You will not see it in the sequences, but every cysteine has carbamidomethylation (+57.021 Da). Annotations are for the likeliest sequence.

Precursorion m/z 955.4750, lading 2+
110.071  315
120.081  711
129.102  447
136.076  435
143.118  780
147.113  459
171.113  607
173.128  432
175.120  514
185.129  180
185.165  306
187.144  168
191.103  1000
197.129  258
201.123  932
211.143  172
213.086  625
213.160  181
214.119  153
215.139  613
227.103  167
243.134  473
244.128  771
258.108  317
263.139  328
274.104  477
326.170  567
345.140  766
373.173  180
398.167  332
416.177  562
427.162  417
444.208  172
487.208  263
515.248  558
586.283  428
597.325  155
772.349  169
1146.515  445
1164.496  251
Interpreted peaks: 136.076 (Imm-Y), 143.118 (a2), 171.113 (b2), 191.103 (y2), 214.119 (int(AAA)), 258.108 (int(DAA)), 274.104 (int(SDA)), 345.140 (int(SDAA)), 373.173 (b4), 444.208 (b5), 515.248 (b6), 586.283 (b7), 772.349 (b9), 1146.515 (b13-H2O)
Leading candidate: AVSDAAAGEYASAIETLVTA 90%
Modified residues: none; Molecular formula: C82H132N20O32; Calculated monoisotopic mass: 1908.9317 Da; Measured neutral mass: 1908.935 Da; Cleavage: one end was not made by the enzyme; Order not shown by the fragments: A1-V2, S3-D4, G8-E9, Y10-V18, T19-A20

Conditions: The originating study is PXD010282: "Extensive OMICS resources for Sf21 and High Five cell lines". The study covers Spodoptera frugiperda and Trichoplusia ni. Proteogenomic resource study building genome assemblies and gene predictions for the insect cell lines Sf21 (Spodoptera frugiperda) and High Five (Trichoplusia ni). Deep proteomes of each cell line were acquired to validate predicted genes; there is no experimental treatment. Recorded for this sample: strain: Sf21; material: cells; extract: tryptic peptides, high pH reversed-phase prefractionated; method: MaxQuant Andromeda peak list, HCD FTMS. Protein digestion was performed with trypsin. These are deconvoluted peaks, so an ion of higher charge, the precursor included, can appear at its 1+ m/z.